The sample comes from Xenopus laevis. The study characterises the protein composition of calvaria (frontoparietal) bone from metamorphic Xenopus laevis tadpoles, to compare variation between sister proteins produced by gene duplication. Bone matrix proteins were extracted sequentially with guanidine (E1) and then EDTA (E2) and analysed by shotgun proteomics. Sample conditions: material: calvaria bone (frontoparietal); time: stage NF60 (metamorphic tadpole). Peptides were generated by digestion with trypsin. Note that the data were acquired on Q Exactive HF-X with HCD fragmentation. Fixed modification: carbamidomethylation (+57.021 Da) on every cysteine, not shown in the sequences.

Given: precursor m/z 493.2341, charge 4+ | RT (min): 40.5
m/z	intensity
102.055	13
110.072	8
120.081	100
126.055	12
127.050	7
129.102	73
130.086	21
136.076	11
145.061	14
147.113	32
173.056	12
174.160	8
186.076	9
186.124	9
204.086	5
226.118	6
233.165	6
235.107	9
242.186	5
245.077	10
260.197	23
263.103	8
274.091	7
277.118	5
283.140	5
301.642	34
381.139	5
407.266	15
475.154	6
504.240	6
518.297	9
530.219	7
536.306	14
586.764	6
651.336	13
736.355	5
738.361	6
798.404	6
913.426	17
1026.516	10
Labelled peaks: 147.113 -> y1; 260.197 -> y2; 407.266 -> y3; 536.306 -> y4; 651.336 -> y5; 798.404 -> y6; 913.426 -> y7; 1026.516 -> y8; 173.056 -> b2; 530.219 -> b5; 586.764 -> b11(2+); 129.102 -> y1-H2O; 130.086 -> y1-NH3; 242.186 -> y2-H2O; 518.297 -> y4-H2O; 145.061 -> a2; 186.124 -> int(GK); 235.107 -> int(DF-CO); 245.077 -> int(DE); 263.103 -> int(DF); 277.118 -> int(EF); 102.055 -> imm. E; 120.081 -> imm. F
Proposed sequence: DGDKNNDGKIDFDEFLK
Match confidence: 99%
Modified residues: none
Monoisotopic mass: 1968.9065 Da
Mass error: +0.4 ppm
Share of listed intensity explained: 75%
Backbone bonds with an ion: 10 of 16
Neutral mass: 1968.907 Da
Residues the ladder does not order: D1-G2, D3-N5, N6-K9